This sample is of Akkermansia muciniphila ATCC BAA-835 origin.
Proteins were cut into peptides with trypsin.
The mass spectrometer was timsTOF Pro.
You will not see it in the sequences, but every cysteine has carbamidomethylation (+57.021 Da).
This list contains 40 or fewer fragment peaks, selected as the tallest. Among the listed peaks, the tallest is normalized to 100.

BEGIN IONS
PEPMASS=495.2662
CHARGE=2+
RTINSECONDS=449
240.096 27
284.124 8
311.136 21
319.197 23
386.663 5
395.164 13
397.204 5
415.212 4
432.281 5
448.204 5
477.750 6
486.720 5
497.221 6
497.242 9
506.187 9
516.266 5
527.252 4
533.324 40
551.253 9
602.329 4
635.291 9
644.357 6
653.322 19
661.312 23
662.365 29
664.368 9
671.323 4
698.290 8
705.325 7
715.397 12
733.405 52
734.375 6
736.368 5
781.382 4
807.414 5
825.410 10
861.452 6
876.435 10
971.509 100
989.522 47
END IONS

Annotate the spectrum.
y3 319.197
y4 432.281
y5 533.324
y6 662.365
y7 733.405
y8 861.452
b6 671.323
y6-18 644.357
y7-18 715.397
b2-17 240.096
b3-17 311.136
b6-18 653.322
b8-18 825.410
precursor 989.522
int(AETI) 415.212

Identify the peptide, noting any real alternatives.
QQAETITAK (99%)

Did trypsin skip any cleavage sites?
No missed sites.

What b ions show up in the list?
b6.

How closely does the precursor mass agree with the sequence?
From the calculated m/z, 495.2667, an error of -1.1 ppm follows.